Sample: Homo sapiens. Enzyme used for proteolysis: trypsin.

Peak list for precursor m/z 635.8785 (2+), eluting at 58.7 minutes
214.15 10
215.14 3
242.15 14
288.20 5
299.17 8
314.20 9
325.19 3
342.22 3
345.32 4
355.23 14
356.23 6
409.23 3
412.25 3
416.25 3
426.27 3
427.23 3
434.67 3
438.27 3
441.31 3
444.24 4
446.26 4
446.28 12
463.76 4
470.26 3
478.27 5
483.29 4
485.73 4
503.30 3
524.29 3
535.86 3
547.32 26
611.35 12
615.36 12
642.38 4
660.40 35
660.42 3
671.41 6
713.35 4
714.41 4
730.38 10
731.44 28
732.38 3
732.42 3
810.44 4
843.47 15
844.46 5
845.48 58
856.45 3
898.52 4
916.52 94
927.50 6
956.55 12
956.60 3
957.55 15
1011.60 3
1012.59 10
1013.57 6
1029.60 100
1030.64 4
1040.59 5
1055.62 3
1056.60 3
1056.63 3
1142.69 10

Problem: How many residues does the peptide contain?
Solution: The peptide has 12 residues.

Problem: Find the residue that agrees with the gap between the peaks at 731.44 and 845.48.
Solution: The gap is 114.04, which matches asparagine (N), residue mass 114.04.

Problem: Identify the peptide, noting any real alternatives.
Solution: [Carbamidomethyl]-ALLANALTSALR (good)

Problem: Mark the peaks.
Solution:
a2: 214.15
LT internal: 215.14
b2: 242.15
y2: 288.20
LAN internal: 299.17
b3: 355.23
LLAN internal: 412.25
b4: 426.27
y4: 446.28
y5: 547.32
b6: 611.35
y6-18: 642.38
y6: 660.40
y7-17: 714.41
y7: 731.44
y8: 845.48
y9-18: 898.52
y9: 916.52
y10-18: 1011.60
y10-17: 1012.59
y10: 1029.60
y11: 1142.69

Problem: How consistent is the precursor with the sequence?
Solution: The m/z should be 635.8775 in theory, so the error is +1.5 ppm.

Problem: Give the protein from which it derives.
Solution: Transmembrane protein 33 (TMEM33, P57088), residues 58 to 69.

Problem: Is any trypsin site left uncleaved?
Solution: Missed sites: 0.

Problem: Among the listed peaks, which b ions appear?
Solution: b2, b3, b4 and b6.